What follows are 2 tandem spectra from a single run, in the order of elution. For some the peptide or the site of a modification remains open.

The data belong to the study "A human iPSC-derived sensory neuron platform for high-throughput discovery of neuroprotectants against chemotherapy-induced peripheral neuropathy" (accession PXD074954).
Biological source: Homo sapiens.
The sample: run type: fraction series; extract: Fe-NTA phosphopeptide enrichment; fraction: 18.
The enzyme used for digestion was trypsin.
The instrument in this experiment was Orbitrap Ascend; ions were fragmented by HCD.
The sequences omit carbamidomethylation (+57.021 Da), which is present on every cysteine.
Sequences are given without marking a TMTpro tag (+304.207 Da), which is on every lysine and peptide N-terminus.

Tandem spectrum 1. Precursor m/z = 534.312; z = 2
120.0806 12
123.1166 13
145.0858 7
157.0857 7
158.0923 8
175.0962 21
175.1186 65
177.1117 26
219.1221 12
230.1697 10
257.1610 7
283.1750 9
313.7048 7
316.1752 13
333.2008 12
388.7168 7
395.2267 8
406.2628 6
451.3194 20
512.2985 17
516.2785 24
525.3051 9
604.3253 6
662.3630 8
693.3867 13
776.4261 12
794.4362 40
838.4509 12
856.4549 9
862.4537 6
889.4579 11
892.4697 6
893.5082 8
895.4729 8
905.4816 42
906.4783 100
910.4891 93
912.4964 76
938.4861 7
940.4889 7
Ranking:
* TFS[Dehydrated]ATVR (75%)
* TFSAT[Dehydrated]VR (10%)
These differ only in where the modification sits.
Ion assignments (first sequence): {"175.1186": "y1+", "794.4362": "b5+", "693.3867": "b4+", "776.4261": "b5-H2O+", "120.0806": "Imm-F", "525.3051": "precursor-H2O++", "662.3630": "y6+", "158.0923": "y1-NH3+", "893.5082": "b6+", "257.1610": "y2-NH3+", "406.2628": "b1+"}

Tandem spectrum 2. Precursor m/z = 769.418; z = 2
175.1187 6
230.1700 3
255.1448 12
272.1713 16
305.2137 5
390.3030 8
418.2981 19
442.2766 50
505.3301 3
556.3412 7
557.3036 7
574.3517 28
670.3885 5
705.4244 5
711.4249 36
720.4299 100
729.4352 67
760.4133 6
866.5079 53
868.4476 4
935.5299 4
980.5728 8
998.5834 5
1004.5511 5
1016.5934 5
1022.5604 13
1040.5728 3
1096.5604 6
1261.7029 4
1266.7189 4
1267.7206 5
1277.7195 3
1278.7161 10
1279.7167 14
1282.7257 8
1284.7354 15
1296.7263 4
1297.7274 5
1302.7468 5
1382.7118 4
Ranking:
* ISS[Phospho]PVLDAVPR (99%)
Peptide ends: one end was not made by the enzyme
Ion assignments: {"720.4299": "precursor-H3PO4++", "866.5079": "y8+", "442.2766": "y4+", "574.3517": "b3-H3PO4+", "418.2981": "b1+", "272.1713": "y2+", "1022.5604": "y10-H3PO4+", "255.1448": "y2-NH3+", "390.3030": "a1+", "557.3036": "y5+", "1096.5604": "b7+", "760.4133": "precursor-H2O++", "175.1187": "y1+", "670.3885": "y6+", "305.2137": "intact tag", "998.5834": "b7-H3PO4+", "868.4476": "b5+", "935.5299": "y9-H3PO4+", "505.3301": "b2+"}